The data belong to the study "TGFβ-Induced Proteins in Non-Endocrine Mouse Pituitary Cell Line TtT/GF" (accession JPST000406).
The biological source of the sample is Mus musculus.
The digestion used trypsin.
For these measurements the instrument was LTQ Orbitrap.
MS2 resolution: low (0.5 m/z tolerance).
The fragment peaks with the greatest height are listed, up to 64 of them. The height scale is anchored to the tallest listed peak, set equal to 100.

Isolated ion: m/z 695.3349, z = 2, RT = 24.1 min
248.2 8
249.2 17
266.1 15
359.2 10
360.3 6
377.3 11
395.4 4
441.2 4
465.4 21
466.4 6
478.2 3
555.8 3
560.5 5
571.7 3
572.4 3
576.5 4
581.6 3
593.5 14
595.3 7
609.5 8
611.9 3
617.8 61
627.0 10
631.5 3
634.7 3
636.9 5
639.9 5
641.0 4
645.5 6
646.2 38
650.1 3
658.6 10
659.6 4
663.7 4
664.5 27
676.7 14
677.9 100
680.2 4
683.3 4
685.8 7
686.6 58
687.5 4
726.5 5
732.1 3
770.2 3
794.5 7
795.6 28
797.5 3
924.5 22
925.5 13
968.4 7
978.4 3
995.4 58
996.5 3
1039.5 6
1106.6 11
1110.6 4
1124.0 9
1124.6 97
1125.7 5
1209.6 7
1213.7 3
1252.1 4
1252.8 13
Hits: {"HQEAEMAQNAVR[Label:13C(6)]": "confident, 99%"}
Calculated mass: 1388.6562 Da; Precursor error: -0.7 ppm; Matched intensity: 61%; Bond coverage: 11 of 11; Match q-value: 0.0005; Observed mass: 1388.655 Da; Residues whose order the peaks leave open: none
Ion assignments:
m/z 465.4: y4
m/z 593.5: y5
m/z 664.5: y6
m/z 795.6: y7
m/z 924.5: y8
m/z 995.4: y9
m/z 1124.6: y10
m/z 1252.8: y11
m/z 627.0: y11++
m/z 266.1: b2
m/z 395.4: b3
m/z 595.3: b5
m/z 726.5: b6
m/z 797.5: b7
m/z 1039.5: b9
m/z 1110.6: b10
m/z 1209.6: b11
m/z 576.5: y5-NH3
m/z 1106.6: y10-H2O
m/z 617.8: y11-H2O++
m/z 248.2: b2-H2O
m/z 249.2: b2-NH3
m/z 377.3: b3-H2O
m/z 686.6: parent-H2O++
m/z 996.5: y9 13C
m/z 1125.7: y10 13C